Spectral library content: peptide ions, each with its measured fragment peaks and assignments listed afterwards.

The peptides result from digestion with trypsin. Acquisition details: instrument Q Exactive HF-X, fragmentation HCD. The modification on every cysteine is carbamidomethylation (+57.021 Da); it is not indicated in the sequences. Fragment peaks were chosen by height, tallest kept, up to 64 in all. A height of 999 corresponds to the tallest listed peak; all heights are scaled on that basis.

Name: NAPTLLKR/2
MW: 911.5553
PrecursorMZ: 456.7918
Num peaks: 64
101.073 236
102.057 174
120.083 52
129.068 72
129.104 487
130.088 145
136.077 93
141.068 107
144.067 58
147.115 263
158.095 459 a2
159.079 61
171.115 69
175.121 145 y1
185.131 78
185.167 162
186.090 155 b2
186.126 64
187.074 62
189.089 81
197.131 113
199.075 59
199.110 81
216.137 110
221.132 132
234.148 328
244.169 476
296.165 67
300.183 67
305.186 237
364.250 792 y6^2
376.224 420
391.722 69
399.769 86 y7^2
404.762 97
420.233 105
448.279 54 prec-NH3^2
470.759 80
475.749 64
476.241 74
484.755 458
489.310 348
502.284 53
529.389 116 y4
531.270 56
535.281 175
540.273 129
540.767 133
549.278 999
565.319 68
566.321 115
582.820 68
591.824 105
600.344 230
605.822 182
614.337 67
617.370 131
630.440 135 y5
665.348 147
669.849 83
681.386 75
695.365 104
703.346 85
727.492 579 y6
Probability: 99%

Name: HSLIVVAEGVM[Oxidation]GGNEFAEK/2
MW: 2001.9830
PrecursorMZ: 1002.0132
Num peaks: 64
110.073 137 immonium H
120.083 168 immonium F
129.104 51 y1-H2O
136.077 29
147.115 49 y1
216.101 34
225.101 211 b2
235.078 48
258.148 26 y2-H2O
290.166 46
294.185 27
300.922 57
302.164 26
309.185 999
338.187 128 b3
347.198 39 y3
423.277 61 a4
451.272 207 b4
481.181 33
494.264 44 y4
522.345 37 a5
532.330 32 b5-H2O
550.342 202 b5
621.404 28
628.249 26
631.401 26 b6-H2O
631.794 25
649.411 128 b6
720.450 75 b7
785.352 32
842.880 25
844.437 29
849.493 74 b8
851.400 55 y8
906.513 34 b9
924.904 32
934.439 26 y9-CH4SO
961.510 43
970.009 44 prec-CH4SO^2
970.511 77 prec-CH4SO^2+i
971.000 39
980.944 59
981.433 54
993.005 54 prec-H2O^2
993.508 115 prec-H2O^2+i
993.974 56
994.425 41
998.438 40 y9
1005.585 44 b10
1076.607 26
1077.619 57
1090.519 39
1154.528 73 y11
1219.573 24 y12-CH4SO
1220.588 24
1262.593 35
1283.566 50 y12
1290.622 41
1291.609 25
1354.615 100 y13
1389.682 37 y14-CH4SO
1453.672 84 y14
1488.743 30 y15-CH4SO
1552.757 63 y15
Probability: 99%

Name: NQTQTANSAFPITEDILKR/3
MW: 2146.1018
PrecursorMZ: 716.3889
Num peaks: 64
120.083 523 immonium F
129.104 44
132.079 165
136.077 52
147.115 44
157.136 47
171.115 49
173.131 51
175.121 136 y1
183.152 76
185.131 81
200.142 67 y3-NH3^2
215.142 72
221.131 45
226.085 140 b2-NH3
228.137 48
230.117 51
232.144 105
233.170 73
242.153 79
243.112 232 b2
243.137 104
273.163 45
314.175 83
318.186 306
326.149 48 b3-H2O
344.158 59 b3
345.228 52
367.083 92
403.274 103
413.246 52
414.190 46
473.289 54
529.388 47 y4
531.297 45
542.829 268 y9^2
557.805 58
568.132 999
616.367 76 y10^2
630.365 128
631.350 43
670.107 144
699.350 101
699.901 71
731.466 51
750.379 63
759.413 64
788.444 45
791.962 685
838.467 54 y15^2
874.511 156 y7
893.986 45 y16-NH3^2
943.551 183
944.496 164 y17-NH3^2
953.019 84 y17^2
987.602 62 y8
1001.513 494
1058.574 89
1084.650 490 y9
1092.536 49
1114.598 90
1157.629 60
1191.605 58
1231.726 84 y10
Probability: 90%